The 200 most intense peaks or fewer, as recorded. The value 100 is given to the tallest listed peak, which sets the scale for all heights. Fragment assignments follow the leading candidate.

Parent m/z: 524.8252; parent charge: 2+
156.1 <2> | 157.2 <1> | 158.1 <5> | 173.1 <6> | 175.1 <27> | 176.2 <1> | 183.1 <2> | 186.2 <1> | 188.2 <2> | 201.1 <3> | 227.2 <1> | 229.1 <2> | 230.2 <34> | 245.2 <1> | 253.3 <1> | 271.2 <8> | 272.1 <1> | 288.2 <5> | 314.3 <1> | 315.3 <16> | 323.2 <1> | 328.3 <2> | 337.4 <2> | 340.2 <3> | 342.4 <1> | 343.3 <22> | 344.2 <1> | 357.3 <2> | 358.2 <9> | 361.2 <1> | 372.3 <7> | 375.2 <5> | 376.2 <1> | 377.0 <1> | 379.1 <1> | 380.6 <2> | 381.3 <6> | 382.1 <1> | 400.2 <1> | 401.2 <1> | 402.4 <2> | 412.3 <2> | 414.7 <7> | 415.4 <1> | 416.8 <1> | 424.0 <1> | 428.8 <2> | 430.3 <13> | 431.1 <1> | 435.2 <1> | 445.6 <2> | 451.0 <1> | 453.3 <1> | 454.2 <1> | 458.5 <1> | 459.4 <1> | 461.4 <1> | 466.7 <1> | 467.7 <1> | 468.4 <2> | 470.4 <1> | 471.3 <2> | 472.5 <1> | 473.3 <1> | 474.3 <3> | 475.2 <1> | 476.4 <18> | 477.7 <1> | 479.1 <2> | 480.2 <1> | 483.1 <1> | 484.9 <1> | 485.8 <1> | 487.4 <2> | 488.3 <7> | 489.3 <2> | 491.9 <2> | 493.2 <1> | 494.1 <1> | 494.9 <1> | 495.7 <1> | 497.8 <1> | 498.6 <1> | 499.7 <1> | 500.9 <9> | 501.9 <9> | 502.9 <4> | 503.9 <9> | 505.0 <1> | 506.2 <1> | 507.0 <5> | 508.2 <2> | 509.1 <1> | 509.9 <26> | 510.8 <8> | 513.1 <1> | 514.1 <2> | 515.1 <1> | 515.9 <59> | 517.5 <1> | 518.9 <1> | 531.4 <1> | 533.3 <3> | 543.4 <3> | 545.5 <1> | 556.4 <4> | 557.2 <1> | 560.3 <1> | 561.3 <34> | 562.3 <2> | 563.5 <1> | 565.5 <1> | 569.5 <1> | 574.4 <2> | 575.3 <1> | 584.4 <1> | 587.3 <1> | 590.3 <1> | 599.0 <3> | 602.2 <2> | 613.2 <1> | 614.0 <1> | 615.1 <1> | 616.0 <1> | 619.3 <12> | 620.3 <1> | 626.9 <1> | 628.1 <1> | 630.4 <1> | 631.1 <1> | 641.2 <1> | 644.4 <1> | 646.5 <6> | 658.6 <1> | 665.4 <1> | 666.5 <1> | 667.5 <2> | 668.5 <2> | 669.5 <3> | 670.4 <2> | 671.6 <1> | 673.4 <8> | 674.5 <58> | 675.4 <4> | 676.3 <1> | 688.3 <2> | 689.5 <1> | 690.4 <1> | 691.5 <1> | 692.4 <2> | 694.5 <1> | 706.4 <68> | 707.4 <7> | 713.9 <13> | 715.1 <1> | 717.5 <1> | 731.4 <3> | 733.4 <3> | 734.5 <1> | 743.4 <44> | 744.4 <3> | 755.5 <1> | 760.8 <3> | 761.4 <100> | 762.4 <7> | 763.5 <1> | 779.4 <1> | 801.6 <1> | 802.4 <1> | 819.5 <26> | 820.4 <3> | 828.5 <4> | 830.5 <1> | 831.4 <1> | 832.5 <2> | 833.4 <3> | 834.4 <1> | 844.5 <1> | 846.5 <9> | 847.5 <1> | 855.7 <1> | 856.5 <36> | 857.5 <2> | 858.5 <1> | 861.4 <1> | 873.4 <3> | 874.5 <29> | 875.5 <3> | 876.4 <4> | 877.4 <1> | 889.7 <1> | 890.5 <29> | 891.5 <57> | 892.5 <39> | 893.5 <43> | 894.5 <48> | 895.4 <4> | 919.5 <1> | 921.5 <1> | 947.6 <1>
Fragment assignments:
175.1,y1
288.2,y2
375.2,y3
488.3,y4
619.3,y5
706.4,y6
343.3,b1
430.3,b2
561.3,b3
674.5,b4
761.4,b5
874.5,b6
158.1,y1-NH3
271.2,y2-NH3
358.2,y3-NH3
471.3,y4-NH3
688.3,y6-H2O
412.3,b2-H2O
743.4,b5-H2O
856.5,b6-H2O
315.3,a1
402.4,a2
533.3,a3
733.4,a5
846.5,a6
515.9,p-H2O++
376.2,y3 iso1
431.1,b2 iso1
489.3,y4 iso1
562.3,b3 iso1
620.3,y5 iso1
675.4,b4 iso1
689.5,y6-H2O iso1
707.4,y6 iso1
744.4,b5-H2O iso1
762.4,b5 iso1
857.5,b6-H2O iso1
875.5,b6 iso1
Plausible peptides:
1. (tmt)-LSMLSLR, probability 0.50
2. (tmt)-LSMLSIR, probability 0.50
Leucine and isoleucine cannot be told apart here.
Neutral mass: 1047.636 Da

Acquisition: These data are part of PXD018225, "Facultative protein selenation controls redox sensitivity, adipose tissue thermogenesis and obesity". Origin (species): Mus musculus. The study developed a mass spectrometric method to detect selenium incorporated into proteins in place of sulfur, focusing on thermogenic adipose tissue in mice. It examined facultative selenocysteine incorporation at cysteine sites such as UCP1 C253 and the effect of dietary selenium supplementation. Protease for the digest: trypsin. Recorded with CID fragmentation (instrument: LTQ Orbitrap Velos). Fragment tolerance: 0.5 m/z.